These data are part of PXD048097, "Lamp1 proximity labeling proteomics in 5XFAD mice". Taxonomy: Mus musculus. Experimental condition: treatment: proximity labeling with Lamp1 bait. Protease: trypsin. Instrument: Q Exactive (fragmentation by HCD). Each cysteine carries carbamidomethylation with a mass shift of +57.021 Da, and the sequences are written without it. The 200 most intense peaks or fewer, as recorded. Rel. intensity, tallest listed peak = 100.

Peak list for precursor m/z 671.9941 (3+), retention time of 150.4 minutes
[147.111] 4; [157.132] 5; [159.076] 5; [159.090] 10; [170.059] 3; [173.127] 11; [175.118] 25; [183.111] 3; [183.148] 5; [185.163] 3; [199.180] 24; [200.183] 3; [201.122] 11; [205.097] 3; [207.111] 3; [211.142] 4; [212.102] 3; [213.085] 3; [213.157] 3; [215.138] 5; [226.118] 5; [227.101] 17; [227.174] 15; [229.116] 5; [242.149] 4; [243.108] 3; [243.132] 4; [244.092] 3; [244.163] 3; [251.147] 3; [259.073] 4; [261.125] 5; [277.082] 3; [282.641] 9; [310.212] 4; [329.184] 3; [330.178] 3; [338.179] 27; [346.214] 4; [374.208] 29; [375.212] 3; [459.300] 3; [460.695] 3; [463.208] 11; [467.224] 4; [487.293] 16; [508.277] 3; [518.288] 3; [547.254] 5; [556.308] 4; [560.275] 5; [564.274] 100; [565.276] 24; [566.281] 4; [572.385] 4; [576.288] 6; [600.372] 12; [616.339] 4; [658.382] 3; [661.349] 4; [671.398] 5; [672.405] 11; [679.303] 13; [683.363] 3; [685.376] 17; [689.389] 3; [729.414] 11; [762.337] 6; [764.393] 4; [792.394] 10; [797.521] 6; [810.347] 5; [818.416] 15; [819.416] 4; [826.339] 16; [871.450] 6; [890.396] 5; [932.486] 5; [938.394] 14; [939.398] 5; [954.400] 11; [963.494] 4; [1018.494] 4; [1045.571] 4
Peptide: LLM[+15.9949]LIEM[+15.9949]SLQMDPEYR
Match probability: 80%
Not ruled out: LLM[+15.9949]LIEMSLQM[+15.9949]DPEYR 20%
The site of the modification is ambiguous.
Protein: Vesicle-fusing ATPase (Nsf, P46460)
Peak labels (best match):
175.118 → y(1)
338.179 → y(2)
467.224 → y(3)
564.274 → y(4)
282.641 → y(4)++
679.303 → y(5)
810.347 → y(6)
938.394 → y(7)
227.174 → b(2)
374.208 → b(3)
487.293 → b(4)
600.372 → b(5)
729.414 → b(6)
963.494 → b(8)
547.254 → y(4)-NH3
460.695 → y(7)-H2O++
310.212 → b(3)-CH4SO
199.180 → a(2)
346.214 → a(3)
459.300 → a(4)
572.385 → a(5)
173.127 → int. SL-CO
183.111 → int. SL-H2O
201.122 → int. SL
213.085 → int. DP
215.138 → int. IE-CO
227.101 → int. PE
242.149 → int. LQ
243.132 → int. IE
259.073 → int. EM[+15.9949]-H2O
261.125 → int. LM[+15.9949]
277.082 → int. EM[+15.9949]
200.183 → a(2) 13C
375.212 → b(3) 13C
565.276 → y(4) 13C
566.281 → y(4) 13C2
939.398 → y(7) 13C